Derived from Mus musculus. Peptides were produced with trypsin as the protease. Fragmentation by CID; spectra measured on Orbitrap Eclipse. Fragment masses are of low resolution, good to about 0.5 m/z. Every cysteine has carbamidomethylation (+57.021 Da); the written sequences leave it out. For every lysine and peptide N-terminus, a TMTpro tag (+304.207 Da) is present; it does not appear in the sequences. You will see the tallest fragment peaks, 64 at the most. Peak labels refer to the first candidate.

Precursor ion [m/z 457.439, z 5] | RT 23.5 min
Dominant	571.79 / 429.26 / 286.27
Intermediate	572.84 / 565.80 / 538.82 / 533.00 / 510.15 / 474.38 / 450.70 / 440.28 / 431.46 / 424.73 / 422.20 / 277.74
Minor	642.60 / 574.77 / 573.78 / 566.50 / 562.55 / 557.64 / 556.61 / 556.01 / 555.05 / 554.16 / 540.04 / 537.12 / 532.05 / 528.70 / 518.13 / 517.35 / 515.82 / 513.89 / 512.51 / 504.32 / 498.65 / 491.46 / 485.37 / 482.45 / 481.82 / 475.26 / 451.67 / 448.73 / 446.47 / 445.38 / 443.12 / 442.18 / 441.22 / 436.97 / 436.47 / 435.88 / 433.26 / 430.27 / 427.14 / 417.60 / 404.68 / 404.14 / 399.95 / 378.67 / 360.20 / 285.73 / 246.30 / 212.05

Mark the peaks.
y4 474.38, y5++ 286.27, b3 562.55, b13+++ 538.82, b14+++ or y5 571.79, y4 iso1 475.26

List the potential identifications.
1) GAEGHPGERPPHSVPNNAR, 95%

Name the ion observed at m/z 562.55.
m/z 562.55: b3, the first 3 residues (GAE), charge 1+.

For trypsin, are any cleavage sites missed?
None were missed.